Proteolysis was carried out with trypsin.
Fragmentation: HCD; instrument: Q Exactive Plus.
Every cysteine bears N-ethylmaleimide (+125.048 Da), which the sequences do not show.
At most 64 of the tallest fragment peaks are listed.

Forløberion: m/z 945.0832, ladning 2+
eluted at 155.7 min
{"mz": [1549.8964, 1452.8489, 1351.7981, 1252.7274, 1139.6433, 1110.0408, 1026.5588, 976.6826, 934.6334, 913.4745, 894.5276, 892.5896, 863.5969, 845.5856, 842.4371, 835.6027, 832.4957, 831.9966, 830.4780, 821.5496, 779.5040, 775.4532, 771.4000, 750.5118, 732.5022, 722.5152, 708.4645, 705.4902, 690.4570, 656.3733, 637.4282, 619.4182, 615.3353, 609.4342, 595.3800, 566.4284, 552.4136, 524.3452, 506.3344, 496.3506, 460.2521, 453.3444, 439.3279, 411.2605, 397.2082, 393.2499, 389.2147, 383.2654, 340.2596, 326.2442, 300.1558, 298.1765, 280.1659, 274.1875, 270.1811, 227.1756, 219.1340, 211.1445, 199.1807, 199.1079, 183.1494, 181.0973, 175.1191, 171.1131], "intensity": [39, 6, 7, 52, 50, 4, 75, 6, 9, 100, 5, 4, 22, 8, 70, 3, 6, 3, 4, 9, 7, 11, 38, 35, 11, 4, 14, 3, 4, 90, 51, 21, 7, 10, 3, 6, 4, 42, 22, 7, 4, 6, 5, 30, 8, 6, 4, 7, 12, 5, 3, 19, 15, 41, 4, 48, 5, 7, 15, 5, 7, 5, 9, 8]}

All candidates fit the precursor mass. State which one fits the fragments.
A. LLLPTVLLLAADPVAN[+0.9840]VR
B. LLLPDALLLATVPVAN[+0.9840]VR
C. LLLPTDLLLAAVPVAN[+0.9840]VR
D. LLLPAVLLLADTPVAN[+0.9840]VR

A. Series b and y, matched ions: 22 for A, 11 for B, 12 for C and 11 for D.

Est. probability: 99%
Annotation: y9 = 913.47, y6 = 656.37, y10 = 1026.56, y8 = 842.44, y12 = 1252.73, b6 = 637.43, y11 = 1139.64, b2 = 227.18, PTVLL internal = 524.35, y2 = 274.19, y15 = 1549.90, y7 = 771.40, b7 = 750.51, LPTV internal = 411.26, b8 = 863.60, b6-H2O = 619.42, PTV internal = 298.18, PTV-H2O internal = 280.17, a2 = 199.18, b3 = 340.26, b7-H2O = 732.50, y15++ = 775.45, a6 = 609.43, y1 = 175.12, VA internal = 171.11, b8-H2O = 845.59, y13 = 1351.80, LP-CO internal = 183.15, LP internal = 211.14, y14 = 1452.85, b9 = 976.68, y16++ 13C = 832.50, PT-H2O internal = 181.10, VLLL internal = 439.33, PT internal = 199.11, VLL internal = 326.24, y4 = 460.25, y3 = 389.21, a7 = 722.52, y16++ = 832.00, a8 = 835.60